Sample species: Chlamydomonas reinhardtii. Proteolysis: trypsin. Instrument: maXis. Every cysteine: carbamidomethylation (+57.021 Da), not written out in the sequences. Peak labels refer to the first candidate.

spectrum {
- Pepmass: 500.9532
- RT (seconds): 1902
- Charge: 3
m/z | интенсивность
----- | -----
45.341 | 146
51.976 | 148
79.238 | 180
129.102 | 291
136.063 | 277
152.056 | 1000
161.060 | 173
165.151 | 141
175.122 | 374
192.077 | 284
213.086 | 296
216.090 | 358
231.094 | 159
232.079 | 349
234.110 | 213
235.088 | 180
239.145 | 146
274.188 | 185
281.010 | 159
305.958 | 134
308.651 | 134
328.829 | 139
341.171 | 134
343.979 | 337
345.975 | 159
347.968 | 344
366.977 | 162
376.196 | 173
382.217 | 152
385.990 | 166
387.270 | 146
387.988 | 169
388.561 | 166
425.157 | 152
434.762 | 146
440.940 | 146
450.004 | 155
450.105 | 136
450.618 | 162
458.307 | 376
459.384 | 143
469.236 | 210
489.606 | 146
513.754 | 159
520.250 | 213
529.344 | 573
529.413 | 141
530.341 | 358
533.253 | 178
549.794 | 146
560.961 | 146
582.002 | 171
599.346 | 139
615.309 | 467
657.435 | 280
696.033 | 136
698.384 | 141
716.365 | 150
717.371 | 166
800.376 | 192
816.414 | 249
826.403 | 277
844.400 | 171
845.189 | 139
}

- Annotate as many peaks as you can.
  y1 at 175.122, y2 at 274.188, y3 at 387.270, y4 at 458.307, b4-NH3 at 469.236, y5 at 529.344, b5 at 615.309, y6 at 657.435, b6 at 716.365, a7 at 816.414, b7-H2O at 826.403, b7 at 844.400

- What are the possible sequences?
  VRETETQKAALVR
Match probability: 0.99

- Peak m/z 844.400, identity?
  Ion: b7. m/z: 844.400. Corresponds to the first 7 residues (VRETETQ), charge 1+.

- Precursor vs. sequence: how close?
  A theoretical m/z of 500.9546 puts the error at -2.8 ppm.